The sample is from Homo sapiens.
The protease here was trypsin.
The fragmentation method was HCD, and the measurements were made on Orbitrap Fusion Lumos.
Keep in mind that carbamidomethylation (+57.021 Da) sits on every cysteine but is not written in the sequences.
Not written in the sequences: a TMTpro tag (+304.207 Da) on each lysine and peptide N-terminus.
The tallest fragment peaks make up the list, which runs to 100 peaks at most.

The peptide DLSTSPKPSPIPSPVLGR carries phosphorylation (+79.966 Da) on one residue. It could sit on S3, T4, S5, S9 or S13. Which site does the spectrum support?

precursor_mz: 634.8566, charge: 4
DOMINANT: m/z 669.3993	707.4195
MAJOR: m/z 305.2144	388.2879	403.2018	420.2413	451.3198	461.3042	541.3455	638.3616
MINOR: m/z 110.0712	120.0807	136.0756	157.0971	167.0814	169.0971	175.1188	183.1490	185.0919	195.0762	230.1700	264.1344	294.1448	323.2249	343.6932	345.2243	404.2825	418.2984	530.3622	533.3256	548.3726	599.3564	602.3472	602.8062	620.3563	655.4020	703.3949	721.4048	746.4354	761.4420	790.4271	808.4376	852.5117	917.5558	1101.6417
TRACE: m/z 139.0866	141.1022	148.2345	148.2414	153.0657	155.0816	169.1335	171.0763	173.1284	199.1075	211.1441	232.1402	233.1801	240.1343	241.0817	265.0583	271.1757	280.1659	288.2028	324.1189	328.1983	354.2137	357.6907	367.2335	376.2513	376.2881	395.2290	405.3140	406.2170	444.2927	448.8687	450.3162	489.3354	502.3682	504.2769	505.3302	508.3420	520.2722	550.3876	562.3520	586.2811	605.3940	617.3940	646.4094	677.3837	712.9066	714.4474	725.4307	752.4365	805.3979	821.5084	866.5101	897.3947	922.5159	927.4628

Ion(s) y7^2 at 403.2018, b9^2 at 761.4420 and y7 at 805.3979: match for S13, no match for S9. A modification at S13 accounts for y7^2 at 403.2018, b7^2 at 669.3993 and b5 at 808.4376, whereas one at S5 does not. S13, not T4, is consistent with y7^2 at 403.2018, b7^2 at 669.3993 and b5 at 808.4376. The site is S13, that is, DLSTSPKPSPIPS(ph)PVLGR.

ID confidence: confident, 99%
Interpreted peaks:
ion	m/z
y1	175.1188
y2	232.1402
y3	345.2243
y4	444.2927
y5	541.3455
y5^2	271.1757
y7	805.3979
y7^2	403.2018
b1	420.2413
b2	533.3256
b3	620.3563
b4	721.4048
b5	808.4376
b7^2	669.3993
b9^2	761.4420
b11^2	866.5101
y3-NH3	328.1983
y7-H3PO4	707.4195
y7-H3PO4^2	354.2137
y9-H3PO4	917.5558
y11-H3PO4	1101.6417
b3-H2O	602.3472
b4-H2O	703.3949
b5-H2O	790.4271
b9-H2O^2	752.4365
a2	505.3302
int PVLG	367.2335
int PSPI	395.2290
int SPK	617.3940
int SPKP	714.4474
whole tag	305.2144